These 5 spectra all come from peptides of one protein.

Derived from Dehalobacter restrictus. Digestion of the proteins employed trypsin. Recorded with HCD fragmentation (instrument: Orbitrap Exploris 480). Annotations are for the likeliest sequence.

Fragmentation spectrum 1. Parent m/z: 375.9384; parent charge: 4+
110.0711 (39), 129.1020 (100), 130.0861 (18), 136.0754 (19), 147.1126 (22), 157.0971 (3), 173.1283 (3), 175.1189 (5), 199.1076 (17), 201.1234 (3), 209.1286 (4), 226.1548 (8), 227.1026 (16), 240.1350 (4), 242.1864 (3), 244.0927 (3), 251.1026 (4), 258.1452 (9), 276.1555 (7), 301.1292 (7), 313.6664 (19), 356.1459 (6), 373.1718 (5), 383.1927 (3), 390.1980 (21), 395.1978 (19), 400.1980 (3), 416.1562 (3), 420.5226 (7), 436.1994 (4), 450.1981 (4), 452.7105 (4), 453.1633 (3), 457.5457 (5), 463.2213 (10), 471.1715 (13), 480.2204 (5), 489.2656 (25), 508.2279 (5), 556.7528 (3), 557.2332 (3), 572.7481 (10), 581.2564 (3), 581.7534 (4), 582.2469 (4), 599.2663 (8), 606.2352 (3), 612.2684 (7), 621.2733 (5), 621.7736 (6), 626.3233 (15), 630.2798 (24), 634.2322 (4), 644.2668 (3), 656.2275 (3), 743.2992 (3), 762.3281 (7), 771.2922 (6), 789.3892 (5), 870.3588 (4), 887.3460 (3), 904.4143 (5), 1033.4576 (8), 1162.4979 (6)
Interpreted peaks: 110.0711 (immonium H) | 129.1020 (y1-H2O) | 130.0861 (y1-NH3) | 136.0754 (immonium Y) | 147.1126 (y1) | 199.1076 (internal PE-CO) | 226.1548 (internal KP) | 227.1026 (internal PE) | 242.1864 (b2) | 244.0927 (internal NE) | 258.1452 (y2-H2O) | 276.1555 (y2) | 301.1292 (internal YH) | 313.6664 (y5^2) | 356.1459 (internal PEE) | 373.1718 (y3-NH3) | 390.1980 (y3) | 395.1978 (y6^2) | 400.1980 (internal YHV) | 416.1562 (internal DYH) | 420.5226 (y10^3) | 452.7105 (y7^2) | 463.2213 (y11^3) | 471.1715 (internal PEED) | 480.2204 (internal HVNE) | 489.2656 (y4) | 508.2279 (y8-H2O^2) | 572.7481 (y9-H2O^2) | 581.7534 (y9^2) | 621.2733 (y10-H2O^2) | 621.7736 (y10-H2O^2+i) | 626.3233 (y5) | 630.2798 (y10^2) | 634.2322 (internal PEEDY) | 771.2922 (internal PEEDYH) | 789.3892 (y6) | 904.4143 (y7) | 1033.4576 (y8) | 1162.4979 (y9)
Best candidate: LKPEEDYHVNEK [99%]

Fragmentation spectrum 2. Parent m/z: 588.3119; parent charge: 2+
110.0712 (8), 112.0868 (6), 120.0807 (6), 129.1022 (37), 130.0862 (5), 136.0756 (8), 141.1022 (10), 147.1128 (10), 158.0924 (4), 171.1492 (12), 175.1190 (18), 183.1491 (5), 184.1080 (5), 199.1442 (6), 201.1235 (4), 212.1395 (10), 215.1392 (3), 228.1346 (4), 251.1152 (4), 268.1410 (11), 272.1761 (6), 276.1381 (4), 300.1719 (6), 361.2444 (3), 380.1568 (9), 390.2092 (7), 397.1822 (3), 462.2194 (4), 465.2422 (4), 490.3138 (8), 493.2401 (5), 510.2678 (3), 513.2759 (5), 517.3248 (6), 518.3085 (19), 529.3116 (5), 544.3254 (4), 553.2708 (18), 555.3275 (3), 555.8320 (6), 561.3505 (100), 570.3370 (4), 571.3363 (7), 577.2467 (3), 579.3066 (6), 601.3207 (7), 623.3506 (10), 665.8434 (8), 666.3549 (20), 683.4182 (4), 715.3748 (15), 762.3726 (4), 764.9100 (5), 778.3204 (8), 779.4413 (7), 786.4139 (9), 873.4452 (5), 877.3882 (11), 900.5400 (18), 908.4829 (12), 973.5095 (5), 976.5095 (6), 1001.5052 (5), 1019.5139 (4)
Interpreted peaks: 112.0868 (immonium R-NH3) | 136.0756 (immonium Y) | 158.0924 (y1-NH3) | 175.1190 (y1) | 251.1152 (b2-NH3) | 268.1410 (b2) | 380.1568 (b3-NH3) | 390.2092 (y3) | 397.1822 (b3) | 493.2401 (b4-NH3) | 510.2678 (b4) | 553.2708 (y4) | 579.3066 (parent-H2O^2) | 623.3506 (b5) | 666.3549 (y5) | 779.4413 (y6) | 786.4139 (b6) | 873.4452 (b7) | 908.4829 (y7) | 973.5095 (a8) | 1001.5052 (b8)
Best candidate: [Gln->pyro-Glu]-QREIIYSQR [99%]

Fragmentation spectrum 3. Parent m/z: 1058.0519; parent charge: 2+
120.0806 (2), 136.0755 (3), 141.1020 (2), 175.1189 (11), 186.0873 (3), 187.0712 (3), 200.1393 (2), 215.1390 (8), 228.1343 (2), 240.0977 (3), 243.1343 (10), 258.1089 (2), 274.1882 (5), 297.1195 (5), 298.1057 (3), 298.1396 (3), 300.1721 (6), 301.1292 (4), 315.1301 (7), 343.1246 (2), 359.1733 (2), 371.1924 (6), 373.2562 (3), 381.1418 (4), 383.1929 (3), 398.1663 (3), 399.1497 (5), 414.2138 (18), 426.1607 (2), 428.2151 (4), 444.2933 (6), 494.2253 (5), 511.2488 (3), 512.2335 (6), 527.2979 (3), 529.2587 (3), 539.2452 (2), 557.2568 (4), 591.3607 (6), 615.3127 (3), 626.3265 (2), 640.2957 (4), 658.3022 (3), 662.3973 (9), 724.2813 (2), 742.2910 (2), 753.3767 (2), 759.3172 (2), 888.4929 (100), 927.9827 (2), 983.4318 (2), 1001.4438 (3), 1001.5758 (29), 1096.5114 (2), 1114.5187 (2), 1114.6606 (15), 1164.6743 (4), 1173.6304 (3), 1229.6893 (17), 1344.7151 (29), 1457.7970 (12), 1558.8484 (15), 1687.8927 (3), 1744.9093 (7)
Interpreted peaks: 120.0806 (immonium F) | 175.1189 (y1) | 186.0873 (internal QG) | 187.0712 (internal GE) | 215.1390 (a2) | 240.0977 (internal EQ-H2O) | 243.1343 (b2) | 258.1089 (internal EQ) | 274.1882 (y2) | 297.1195 (internal EQG-H2O) | 298.1396 (internal PEA) | 315.1301 (internal EQG) | 371.1924 (b3) | 373.2562 (y3) | 428.2151 (b4) | 444.2933 (y4) | 529.2587 (a5) | 539.2452 (b5-H2O) | 557.2568 (b5) | 591.3607 (y5) | 615.3127 (internal PEAFAV) | 640.2957 (b6-H2O) | 658.3022 (b6) | 662.3973 (y6) | 753.3767 (b7-H2O) | 888.4929 (y8) | 927.9827 (y17-H2O^2) | 983.4318 (b9-H2O) | 1001.4438 (b9) | 1001.5758 (y9) | 1096.5114 (b10-H2O) | 1114.5187 (b10) | 1114.6606 (y10) | 1229.6893 (y11) | 1344.7151 (y12) | 1457.7970 (y13) | 1558.8484 (y14) | 1687.8927 (y15) | 1744.9093 (y16)
Best candidate: LEQGETLDDLLPEAFAVVR [99%]

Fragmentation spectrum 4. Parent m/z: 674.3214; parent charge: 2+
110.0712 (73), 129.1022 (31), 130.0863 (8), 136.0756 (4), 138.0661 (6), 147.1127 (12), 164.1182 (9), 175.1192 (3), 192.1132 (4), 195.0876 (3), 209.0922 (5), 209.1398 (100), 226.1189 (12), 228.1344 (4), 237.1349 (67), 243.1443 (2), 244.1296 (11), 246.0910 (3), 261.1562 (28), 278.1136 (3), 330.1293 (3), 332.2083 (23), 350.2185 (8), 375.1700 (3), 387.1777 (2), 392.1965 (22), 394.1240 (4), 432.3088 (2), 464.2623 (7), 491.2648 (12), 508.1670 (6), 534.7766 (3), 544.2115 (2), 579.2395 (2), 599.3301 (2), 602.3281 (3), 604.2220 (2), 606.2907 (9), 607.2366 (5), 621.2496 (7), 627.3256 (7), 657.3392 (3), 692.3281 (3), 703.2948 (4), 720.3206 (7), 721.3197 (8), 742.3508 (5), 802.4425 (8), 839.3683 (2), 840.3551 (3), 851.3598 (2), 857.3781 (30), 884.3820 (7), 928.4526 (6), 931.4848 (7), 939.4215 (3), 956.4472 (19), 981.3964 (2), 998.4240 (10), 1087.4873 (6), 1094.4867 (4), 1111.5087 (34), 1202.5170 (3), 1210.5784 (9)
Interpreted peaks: 110.0712 (immonium H) | 129.1022 (y1-H2O) | 130.0863 (y1-NH3) | 136.0756 (immonium Y) | 147.1127 (y1) | 209.1398 (a2) | 228.1344 (internal LN) | 237.1349 (b2) | 243.1443 (y2-H2O) | 244.1296 (y2-NH3) | 246.0910 (internal MN) | 261.1562 (y2) | 278.1136 (internal NY) | 330.1293 (internal DDV) | 332.2083 (b3-H2O) | 350.2185 (b3) | 375.1700 (y3-NH3) | 392.1965 (y3) | 394.1240 (internal YDD) | 464.2623 (b4) | 491.2648 (y4) | 508.1670 (internal NYDD) | 599.3301 (a5) | 606.2907 (y5) | 627.3256 (b5) | 721.3197 (y6) | 742.3508 (b6) | 839.3683 (b7-H2O) | 840.3551 (b7-NH3) | 857.3781 (b7) | 884.3820 (y7) | 928.4526 (a8) | 939.4215 (b8-NH3) | 956.4472 (b8) | 981.3964 (y8-NH3) | 998.4240 (y8) | 1087.4873 (b9) | 1094.4867 (y9-NH3) | 1111.5087 (y9) | 1210.5784 (y10)
Best candidate: HVLNYDDVMNK [99%]

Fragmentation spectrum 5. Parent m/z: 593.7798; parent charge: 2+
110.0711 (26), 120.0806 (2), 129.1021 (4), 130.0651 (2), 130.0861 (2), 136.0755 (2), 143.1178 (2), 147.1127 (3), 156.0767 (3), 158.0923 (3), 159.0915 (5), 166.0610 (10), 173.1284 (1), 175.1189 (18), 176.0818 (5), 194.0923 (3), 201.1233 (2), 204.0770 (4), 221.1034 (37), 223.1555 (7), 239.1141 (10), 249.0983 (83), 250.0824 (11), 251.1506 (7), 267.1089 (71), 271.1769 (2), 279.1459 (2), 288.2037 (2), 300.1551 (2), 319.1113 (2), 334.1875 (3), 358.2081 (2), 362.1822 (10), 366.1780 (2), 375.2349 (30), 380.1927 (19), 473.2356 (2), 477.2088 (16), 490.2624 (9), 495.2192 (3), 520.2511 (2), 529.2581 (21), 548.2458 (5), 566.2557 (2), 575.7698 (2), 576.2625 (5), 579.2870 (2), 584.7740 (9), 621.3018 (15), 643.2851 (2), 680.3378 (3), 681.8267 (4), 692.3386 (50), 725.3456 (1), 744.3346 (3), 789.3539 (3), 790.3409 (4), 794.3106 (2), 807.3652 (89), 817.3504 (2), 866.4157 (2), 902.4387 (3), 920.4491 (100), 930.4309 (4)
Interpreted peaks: 110.0711 (immonium H) | 158.0923 (y1-NH3) | 173.1284 (internal SL-CO) | 175.1189 (y1) | 201.1233 (internal SL) | 223.1555 (internal HL-CO) | 239.1141 (a2) | 249.0983 (b2-H2O) | 251.1506 (internal HL) | 267.1089 (b2) | 271.1769 (y2-NH3) | 288.2037 (y2) | 300.1551 (internal LDA) | 358.2081 (y3-NH3) | 362.1822 (b3-H2O) | 366.1780 (internal HLD) | 375.2349 (y3) | 380.1927 (b3) | 473.2356 (y4-NH3) | 477.2088 (b4-H2O) | 490.2624 (y4) | 495.2192 (b4) | 520.2511 (y9-H2O^2) | 529.2581 (y9^2) | 548.2458 (b5-H2O) | 566.2557 (b5) | 584.7740 (parent-H2O^2) | 621.3018 (y5) | 692.3386 (y6) | 789.3539 (y7-H2O) | 790.3409 (y7-NH3) | 794.3106 (b7-H2O) | 807.3652 (y7) | 902.4387 (y8-H2O) | 920.4491 (y8)
Best candidate: EHLDAMDSLR [99%]

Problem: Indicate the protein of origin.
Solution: Protein translocase subunit SecA (secA, A0A857DLM9).

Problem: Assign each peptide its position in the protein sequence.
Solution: LEQGETLDDLLPEAFAVVR (51-69), LKPEEDYHVNEK (243-254), HVLNYDDVMNK (594-604), QREIIYSQR (605-613), EHLDAMDSLR (725-734).

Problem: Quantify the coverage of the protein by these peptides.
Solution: Coverage by residue: 61 of 836 (7%).